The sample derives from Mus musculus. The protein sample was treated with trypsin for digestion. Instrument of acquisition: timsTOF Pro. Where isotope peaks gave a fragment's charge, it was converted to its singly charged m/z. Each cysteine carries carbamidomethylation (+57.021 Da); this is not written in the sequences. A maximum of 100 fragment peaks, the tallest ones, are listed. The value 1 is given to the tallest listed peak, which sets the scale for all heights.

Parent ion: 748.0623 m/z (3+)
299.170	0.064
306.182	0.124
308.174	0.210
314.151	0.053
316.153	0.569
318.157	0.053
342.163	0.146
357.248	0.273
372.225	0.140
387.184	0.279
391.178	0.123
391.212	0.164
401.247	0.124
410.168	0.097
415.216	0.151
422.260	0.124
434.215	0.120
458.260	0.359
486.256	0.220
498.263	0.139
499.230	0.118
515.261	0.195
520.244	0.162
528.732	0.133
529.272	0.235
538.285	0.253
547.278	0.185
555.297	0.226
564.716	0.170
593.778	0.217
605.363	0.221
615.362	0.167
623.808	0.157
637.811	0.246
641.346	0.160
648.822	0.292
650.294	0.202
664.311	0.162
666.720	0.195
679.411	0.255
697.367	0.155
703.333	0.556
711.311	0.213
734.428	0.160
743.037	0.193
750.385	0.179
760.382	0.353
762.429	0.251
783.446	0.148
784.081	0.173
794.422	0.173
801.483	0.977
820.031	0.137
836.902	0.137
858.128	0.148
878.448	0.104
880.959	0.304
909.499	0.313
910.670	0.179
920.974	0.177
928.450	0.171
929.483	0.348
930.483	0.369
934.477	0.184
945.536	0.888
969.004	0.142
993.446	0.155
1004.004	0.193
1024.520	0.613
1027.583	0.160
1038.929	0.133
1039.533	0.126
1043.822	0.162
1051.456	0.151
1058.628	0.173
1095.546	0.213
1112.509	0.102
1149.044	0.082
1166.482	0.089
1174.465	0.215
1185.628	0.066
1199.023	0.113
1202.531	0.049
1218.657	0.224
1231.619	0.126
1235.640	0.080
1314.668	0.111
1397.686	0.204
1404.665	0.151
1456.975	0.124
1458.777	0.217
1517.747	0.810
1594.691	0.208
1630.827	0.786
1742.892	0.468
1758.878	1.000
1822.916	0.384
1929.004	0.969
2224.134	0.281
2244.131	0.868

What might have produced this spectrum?
VAHLPPFFDCLGSPVFTPIK
Probability: 99%

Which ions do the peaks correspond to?
357.248 y3 +PIK; 605.363 y5 +FT; 801.483 y7 +PV; 401.247 y7++; 945.536 y9 +GS; 1058.628 y10 +L; 1218.657 y11 +C; 308.174 b3 +VAH; 615.362 b6 +LPP; 762.429 b7 +F; 909.499 b8 +F; 1024.520 b9 +D; 934.477 b17-H2O++; 1039.533 b19-H2O++

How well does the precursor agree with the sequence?
The calculated m/z comes out at 748.0625, for an error of -0.3 ppm.

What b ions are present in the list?
b3, b6, b7, b8 and b9.

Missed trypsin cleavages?
None were missed.

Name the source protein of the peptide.
Glycolipid transfer protein (Gltp, Q9JL62), residues 27 to 46.